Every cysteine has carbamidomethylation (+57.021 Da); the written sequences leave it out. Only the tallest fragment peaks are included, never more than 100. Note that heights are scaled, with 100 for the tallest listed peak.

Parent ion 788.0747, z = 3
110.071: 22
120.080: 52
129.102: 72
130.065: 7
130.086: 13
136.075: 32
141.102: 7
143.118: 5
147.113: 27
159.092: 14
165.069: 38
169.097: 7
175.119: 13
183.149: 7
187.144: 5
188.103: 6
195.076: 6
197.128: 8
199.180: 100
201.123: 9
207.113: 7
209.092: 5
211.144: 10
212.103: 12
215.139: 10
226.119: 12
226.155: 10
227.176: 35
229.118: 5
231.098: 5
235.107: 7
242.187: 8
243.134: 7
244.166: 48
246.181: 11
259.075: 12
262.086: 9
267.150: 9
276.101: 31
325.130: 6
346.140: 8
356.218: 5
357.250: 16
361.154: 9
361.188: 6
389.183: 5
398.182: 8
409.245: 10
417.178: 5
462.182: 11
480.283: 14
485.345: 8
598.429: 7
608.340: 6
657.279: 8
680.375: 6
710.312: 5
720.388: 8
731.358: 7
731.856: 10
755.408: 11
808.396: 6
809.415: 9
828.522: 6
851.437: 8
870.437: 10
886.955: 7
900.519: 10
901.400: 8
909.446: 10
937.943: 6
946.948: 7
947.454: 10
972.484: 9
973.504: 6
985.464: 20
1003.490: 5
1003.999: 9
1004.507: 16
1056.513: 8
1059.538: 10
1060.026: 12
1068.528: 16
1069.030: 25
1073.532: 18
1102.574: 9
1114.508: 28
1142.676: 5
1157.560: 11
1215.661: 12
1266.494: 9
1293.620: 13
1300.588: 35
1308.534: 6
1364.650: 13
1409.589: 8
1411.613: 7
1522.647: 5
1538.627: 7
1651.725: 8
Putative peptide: LIESFAFDHCSNLTEIKLPK
Conf.: 99%
Modifications: only the fixed ones | Mass error: -0.7 ppm | Intensity explained: 41% | Cleavages seen: 12 of 19 | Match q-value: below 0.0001 | Residues the ladder does not order: S4-F5, F7-D8, H9-C10, S11-L13, T14-E15
Fragment assignments:
199.180,a(2)
129.102,y(1)-H2O
120.080,imm F
244.166,y(2)
227.176,b(2)
147.113,y(1)
1069.030,y(18) 2+ isotope
110.071,imm H
1004.507,y(17) 2+ isotope
1068.528,y(18) 2+
357.250,y(3)
130.086,y(1)-NH3
1060.026,b(18) 2+
226.155,y(2)-H2O
1003.999,y(17) 2+
720.388,y(12) 2+
851.437,y(14) 2+
485.345,y(4)
886.955,y(15) 2+
598.429,y(5)
828.522,y(7)
1142.676,y(10)
356.218,b(3)
1003.490,b(17) 2+
Probable second peptide in the scan: LPAGYTYEFSGLTR, charge 2, m/z 787.89; its peaks: y(1) 175.119, b(2) 211.144, y(6) 680.375, y(7) 809.415, y(8) 972.484, y(9) 1073.532, y(11) 1293.620, y(12) 1364.650

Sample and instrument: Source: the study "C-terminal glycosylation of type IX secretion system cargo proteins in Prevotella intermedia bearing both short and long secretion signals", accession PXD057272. Origin (species): Prevotella intermedia ATCC 25611 = DSM 20706. Recorded for this sample: strain: ATCC 25611; medium: brain-heart infusion and tryptic soy broth with hemin, vitamin K and cysteine; time: 24 h growth. enzyme=trypsin. Instrument = Orbitrap Fusion Lumos.